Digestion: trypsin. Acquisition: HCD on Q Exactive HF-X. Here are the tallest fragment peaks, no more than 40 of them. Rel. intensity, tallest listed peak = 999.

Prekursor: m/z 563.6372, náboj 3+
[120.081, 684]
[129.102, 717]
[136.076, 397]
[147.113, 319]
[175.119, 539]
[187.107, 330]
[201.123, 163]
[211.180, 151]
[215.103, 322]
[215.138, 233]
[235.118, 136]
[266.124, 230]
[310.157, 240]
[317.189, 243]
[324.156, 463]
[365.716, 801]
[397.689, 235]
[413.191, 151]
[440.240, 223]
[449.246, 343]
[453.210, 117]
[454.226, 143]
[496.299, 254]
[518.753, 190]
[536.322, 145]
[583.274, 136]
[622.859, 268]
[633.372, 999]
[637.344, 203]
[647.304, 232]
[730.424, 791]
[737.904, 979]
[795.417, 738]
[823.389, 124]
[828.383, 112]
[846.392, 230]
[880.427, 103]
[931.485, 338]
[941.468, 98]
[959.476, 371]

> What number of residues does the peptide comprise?
Number of residues: 15.

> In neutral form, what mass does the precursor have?
1687.890 Da, i.e. (m/z − 1.00728) × 3.

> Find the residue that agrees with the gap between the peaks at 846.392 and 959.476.
With a residue mass of 113.084, leucine or isoleucine (L/I) matches the gap of 113.084.

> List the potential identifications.
VDTEGRTSLPPTFIR, probability 0.99

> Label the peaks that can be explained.
- imm F, 120.081
- y1, 175.119
- a2, 187.107
- int(SL), 201.123
- b2, 215.103
- y5²⁺, 317.189
- y6²⁺, 365.716
- y4, 536.322
- y11²⁺, 622.859
- y5, 633.372
- y6, 730.424
- y13²⁺, 737.904
- y14²⁺, 795.417
- b8-H2O, 828.383
- b8, 846.392
- a9, 931.485
- b9-H2O, 941.468
- b9, 959.476